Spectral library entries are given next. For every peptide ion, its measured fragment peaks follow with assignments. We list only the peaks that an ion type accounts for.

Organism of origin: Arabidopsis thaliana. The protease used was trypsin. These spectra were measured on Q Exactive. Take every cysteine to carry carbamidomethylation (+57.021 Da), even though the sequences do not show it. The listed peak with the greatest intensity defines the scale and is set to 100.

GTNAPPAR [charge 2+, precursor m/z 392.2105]
-----
131.0820;11 a2
141.0670;16 b2-H2O
158.0930;15 y1-NH3
159.0770;8 b2
175.1200;24 y1
186.0880;2 internal NA
220.6360;19 y4^2
255.1100;15 b3-H2O
273.1200;10 b3
316.1640;2 a4
326.1470;2 b4-H2O
326.1860;2 y3-NH3
343.2110;30 y3
344.1600;2 b4
422.2520;4 y4-H2O
423.2380;11 y4-NH3
440.2640;100 y4
511.3010;21 y5
608.3180;12 y6-NH3
625.3450;27 y6
-----
Confidence in the match: 0.99

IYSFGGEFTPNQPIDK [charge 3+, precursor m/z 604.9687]
-----
120.0820;85 immonium F
129.1030;14 y1-H2O
130.0870;10 y1-NH3
136.0770;66 immonium Y
147.1140;15 y1
187.0720;3 internal GE
207.1150;22 internal SF-CO
212.1050;19 internal PN
221.1290;3 internal FT-CO
231.1140;3 internal FT-H2O
235.1090;9 internal SF
243.1100;7 internal NQ
244.0940;7 internal GGE
244.1320;3 y2-H2O
249.1260;8 internal FT
249.1610;46 a2
262.1420;30 y2
277.1550;21 b2
326.1730;12 internal PID
340.1640;26 internal PNQ
346.1790;6 b3-H2O
364.1900;3 b3
375.2250;4 y3
391.1610;10 internal FGGE
406.2210;37 y7^2
437.2160;6 internal PNQP
454.2680;3 y4-H2O
456.7440;6 y8^2
472.2790;83 y4
550.3010;6 internal PNQPI
582.3250;10 y5-H2O
583.3140;18 y5-NH3
600.3400;3 y5
665.3280;13 internal PNQPID
697.3560;3 y6-NH3
714.3840;21 y6
736.3300;8 b7-H2O
754.3510;10 b7
794.4090;8 y7-NH3
811.4350;100 y7
912.4780;9 y8
1041.5220;3 y9-H2O
1059.5460;6 y9
1284.6340;3 y12-H2O
-----
Confidence in the match: 0.99

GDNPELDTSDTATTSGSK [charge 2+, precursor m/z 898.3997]
-----
129.1030;27 y1-H2O
147.1140;23 y1
287.1010;9 b3
291.1690;11 y3
340.1880;64 internal PEL
341.1490;9 internal NPE
378.2020;31 y4
455.2200;24 internal PELD
479.2530;28 y5
496.1730;31 b5-NH3
513.1940;7 b5
580.3030;28 y6
609.2520;9 b6-NH3
651.3360;22 y7
746.3470;8 y15-H2O^2
746.8540;9 y15-H2O^2 13C
752.3850;34 y8
755.3560;30 y15^2
755.8560;33 y15^2 13C
867.4110;14 y9
954.4470;37 y10
1055.4960;55 y11
1152.5090;14 y12-H2O
1170.5220;100 y12
1283.6150;57 y13
1412.6610;14 y14
-----
Confidence in the match: 0.99